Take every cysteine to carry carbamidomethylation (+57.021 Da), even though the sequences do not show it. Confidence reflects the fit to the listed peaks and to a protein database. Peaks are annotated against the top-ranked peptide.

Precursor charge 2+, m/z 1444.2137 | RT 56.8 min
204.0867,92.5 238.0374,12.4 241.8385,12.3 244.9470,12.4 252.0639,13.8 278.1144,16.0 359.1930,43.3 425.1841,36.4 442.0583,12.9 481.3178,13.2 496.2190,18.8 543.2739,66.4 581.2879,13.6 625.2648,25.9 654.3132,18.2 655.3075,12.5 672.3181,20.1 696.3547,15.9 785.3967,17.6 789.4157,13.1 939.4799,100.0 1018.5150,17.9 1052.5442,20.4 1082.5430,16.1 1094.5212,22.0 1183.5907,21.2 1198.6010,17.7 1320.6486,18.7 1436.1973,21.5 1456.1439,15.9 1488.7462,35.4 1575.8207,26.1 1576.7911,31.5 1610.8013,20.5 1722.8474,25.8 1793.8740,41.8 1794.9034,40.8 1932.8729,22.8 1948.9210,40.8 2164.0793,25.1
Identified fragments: none
Proposed peptides: unknown

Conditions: The enzyme used for digestion was trypsin. Mass spectrometer: Q Exactive HF.